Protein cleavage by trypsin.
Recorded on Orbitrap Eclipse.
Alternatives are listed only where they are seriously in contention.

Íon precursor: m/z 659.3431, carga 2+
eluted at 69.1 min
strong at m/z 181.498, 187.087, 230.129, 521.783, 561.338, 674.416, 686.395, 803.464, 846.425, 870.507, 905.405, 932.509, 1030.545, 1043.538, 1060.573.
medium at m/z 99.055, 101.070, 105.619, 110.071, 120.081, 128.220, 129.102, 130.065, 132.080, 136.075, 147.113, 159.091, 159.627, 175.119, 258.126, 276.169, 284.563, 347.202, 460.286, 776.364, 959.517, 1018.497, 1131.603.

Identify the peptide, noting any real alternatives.
#1 AWQEELTLATR, probability 0.98

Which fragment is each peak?
175.119 y1, 276.169 y2, 347.202 y3, 460.286 y4, 561.338 y5, 674.416 y6, 803.464 y7, 932.509 y8, 1060.573 y9, 258.126 b2, 1043.538 y9-NH3, 521.783 y9-H2O++, 230.129 a2, 101.070 immonium Q, 159.091 immonium W

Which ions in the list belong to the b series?
b2.

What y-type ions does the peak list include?
y1, y2, y3, y4, y5, y6, y7, y8 and y9.

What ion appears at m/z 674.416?
Ion y6 is the peak at m/z 674.416: the last 6 residues (LTLATR), charge 1+.